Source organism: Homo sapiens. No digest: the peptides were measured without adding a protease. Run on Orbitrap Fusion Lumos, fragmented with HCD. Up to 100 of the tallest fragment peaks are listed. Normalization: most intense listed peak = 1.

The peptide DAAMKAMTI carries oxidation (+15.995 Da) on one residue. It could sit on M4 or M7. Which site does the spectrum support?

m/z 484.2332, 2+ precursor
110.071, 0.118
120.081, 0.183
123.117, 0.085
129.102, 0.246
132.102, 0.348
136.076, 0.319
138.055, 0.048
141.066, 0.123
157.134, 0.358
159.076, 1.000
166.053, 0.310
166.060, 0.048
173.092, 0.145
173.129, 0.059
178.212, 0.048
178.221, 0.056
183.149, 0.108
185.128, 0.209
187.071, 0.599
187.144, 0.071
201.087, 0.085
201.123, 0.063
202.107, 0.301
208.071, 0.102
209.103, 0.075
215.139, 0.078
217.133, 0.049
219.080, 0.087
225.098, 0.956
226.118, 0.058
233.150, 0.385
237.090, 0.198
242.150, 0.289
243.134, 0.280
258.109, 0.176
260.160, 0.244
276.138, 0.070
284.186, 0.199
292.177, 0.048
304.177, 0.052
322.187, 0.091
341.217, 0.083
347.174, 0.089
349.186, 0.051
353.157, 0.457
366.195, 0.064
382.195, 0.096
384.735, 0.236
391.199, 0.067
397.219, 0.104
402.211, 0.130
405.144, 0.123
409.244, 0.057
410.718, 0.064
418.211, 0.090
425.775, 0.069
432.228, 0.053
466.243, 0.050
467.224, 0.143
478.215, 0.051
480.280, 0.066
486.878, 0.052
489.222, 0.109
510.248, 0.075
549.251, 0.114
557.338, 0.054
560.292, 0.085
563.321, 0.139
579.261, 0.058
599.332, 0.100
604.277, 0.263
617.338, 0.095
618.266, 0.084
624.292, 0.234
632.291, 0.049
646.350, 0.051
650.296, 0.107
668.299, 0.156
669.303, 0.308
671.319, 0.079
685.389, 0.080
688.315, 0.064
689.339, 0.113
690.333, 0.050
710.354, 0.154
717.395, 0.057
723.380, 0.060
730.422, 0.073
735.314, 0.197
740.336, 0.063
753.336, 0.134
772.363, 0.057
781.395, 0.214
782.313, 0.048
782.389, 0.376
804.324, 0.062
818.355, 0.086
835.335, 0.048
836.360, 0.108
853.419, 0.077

Result: site M4, DAAM[Oxidation]KAMTI. Putting the modification on M4 matches b4 at 405.144, y5 at 563.321 and b6 at 604.277; putting it on M7 does not.

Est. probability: 99%
Fragment ions:
132.102,y1
159.076,a2
187.071,b2
215.139,y2-H2O
233.150,y2
258.109,b3
347.174,internal-AM[Oxidation]K
382.195,y7-H2O 2+
391.199,y7 2+
405.144,b4
418.211,internal-AAM[Oxidation]K
432.228,internal-KAMT
478.215,internal-M[Oxidation]KAM
563.321,y5
604.277,b6
671.319,b7-CH4SO
710.354,y6
717.395,y7-CH4SO
735.314,b7
772.363,b8-CH4SO
781.395,y7
818.355,b8-H2O
836.360,b8